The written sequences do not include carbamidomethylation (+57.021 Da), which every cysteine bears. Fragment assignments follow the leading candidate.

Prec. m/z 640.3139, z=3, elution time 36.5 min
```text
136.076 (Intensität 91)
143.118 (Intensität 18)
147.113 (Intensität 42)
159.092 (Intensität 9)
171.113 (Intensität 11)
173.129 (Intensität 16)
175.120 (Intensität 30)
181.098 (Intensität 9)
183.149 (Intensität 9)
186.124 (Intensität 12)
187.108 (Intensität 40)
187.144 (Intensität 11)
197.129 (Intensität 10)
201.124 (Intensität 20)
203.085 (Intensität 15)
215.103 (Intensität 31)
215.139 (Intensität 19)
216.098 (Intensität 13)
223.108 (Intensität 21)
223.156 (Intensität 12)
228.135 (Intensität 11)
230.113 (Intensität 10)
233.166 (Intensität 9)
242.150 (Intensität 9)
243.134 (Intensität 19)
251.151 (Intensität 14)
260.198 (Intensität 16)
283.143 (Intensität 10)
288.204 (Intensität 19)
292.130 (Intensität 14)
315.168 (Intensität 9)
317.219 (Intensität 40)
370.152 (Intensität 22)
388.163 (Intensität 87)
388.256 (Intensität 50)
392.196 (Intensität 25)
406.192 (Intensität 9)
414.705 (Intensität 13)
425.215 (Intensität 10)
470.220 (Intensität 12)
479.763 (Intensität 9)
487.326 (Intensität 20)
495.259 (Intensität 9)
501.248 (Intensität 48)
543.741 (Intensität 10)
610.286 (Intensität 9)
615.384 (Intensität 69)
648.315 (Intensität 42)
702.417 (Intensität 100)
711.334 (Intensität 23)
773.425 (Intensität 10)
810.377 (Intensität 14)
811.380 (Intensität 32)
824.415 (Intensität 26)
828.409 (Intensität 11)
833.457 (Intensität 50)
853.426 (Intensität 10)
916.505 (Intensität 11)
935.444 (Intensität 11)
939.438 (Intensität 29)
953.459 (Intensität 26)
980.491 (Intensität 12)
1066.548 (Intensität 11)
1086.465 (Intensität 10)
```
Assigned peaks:
147.113  y(1)
260.198  y(2)
317.219  y(3)
388.256  y(4)
487.326  y(5)
615.384  y(7)
702.417  y(8)
833.457  y(9)
980.491  y(10)
388.163  b(3)
501.248  b(4)
648.315  b(5)
811.380  b(6)
406.192  b(6)++
939.438  b(7)
470.220  b(7)++
1086.465  b(8)
543.741  b(8)++
370.152  b(3)-H2O
223.108  a(2)
143.118  internal AV-CO
171.113  internal AV
216.098  internal SGA
223.156  internal HI-CO
228.135  internal GAV
242.150  internal AVA
251.151  internal HI
292.130  internal YQ
315.168  internal SGAV
136.076  immonium Y
Call: SYHIFYQM[Oxidation]MSGAVAGLK
P(correct): 0.99
Other possibilities: n/a
Modifications: oxidation on M8
Elemental formula: C87H131N21O24S2
Error: +4.2 ppm
Backbone bonds with an ion: 13 of 16
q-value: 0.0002
Precursor neutral mass: 1917.920 Da
Residues the ladder does not order: S1-H3, G11-A12

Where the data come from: Experimental condition: material: dried whole insect powder. Digestion of the proteins employed trypsin. These spectra were measured on Q Exactive HF.